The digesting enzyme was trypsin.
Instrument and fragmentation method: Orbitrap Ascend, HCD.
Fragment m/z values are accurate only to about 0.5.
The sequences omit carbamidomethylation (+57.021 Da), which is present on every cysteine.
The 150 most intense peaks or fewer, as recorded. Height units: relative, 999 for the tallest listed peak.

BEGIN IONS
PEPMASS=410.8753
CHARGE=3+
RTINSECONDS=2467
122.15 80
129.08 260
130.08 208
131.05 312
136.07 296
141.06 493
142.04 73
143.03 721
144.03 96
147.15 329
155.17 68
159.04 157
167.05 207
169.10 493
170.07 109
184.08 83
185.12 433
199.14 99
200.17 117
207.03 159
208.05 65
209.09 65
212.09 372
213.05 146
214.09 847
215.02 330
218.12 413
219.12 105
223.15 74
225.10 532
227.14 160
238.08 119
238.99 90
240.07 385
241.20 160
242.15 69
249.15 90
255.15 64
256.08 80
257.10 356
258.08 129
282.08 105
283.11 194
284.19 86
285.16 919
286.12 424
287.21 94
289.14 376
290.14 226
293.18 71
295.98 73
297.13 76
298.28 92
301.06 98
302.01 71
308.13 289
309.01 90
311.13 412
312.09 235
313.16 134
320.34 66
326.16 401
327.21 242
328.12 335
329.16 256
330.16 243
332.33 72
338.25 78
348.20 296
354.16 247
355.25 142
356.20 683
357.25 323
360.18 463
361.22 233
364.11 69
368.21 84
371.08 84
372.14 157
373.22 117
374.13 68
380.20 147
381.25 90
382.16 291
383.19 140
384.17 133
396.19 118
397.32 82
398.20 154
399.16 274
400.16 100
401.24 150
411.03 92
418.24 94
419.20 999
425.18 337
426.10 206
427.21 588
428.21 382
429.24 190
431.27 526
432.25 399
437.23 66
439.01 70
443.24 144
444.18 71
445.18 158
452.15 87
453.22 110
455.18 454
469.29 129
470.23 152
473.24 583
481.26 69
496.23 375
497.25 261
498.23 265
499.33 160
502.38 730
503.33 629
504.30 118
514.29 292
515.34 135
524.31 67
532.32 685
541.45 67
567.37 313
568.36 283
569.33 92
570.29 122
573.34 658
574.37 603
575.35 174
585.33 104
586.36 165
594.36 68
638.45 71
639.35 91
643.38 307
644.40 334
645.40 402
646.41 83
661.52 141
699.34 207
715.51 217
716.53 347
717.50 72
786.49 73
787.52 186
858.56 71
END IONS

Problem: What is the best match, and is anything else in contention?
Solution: SHTFPELAYR(+10.01) - 0.99

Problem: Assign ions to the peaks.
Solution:
136.07 imm. Y
185.12 y_1
225.10 b_2
308.13 b_3-H2O
326.16 b_3
348.20 y_2
401.24 y_3-H2O
419.20 y_3
453.22 y_7++
473.24 b_4
514.29 y_4-H2O
532.32 y_4
570.29 b_5
699.34 b_6

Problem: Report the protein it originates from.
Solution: Phenylalanine--tRNA ligase beta subunit (FARSB, Q9NSD9), residues 296 to 305.

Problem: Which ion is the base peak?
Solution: Identity of m/z 419.20: y_3 - the last 3 residues (AYR), charge 1+.

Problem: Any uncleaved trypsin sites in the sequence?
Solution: No missed sites.

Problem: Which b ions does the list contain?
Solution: b2, b3, b4, b5 and b6.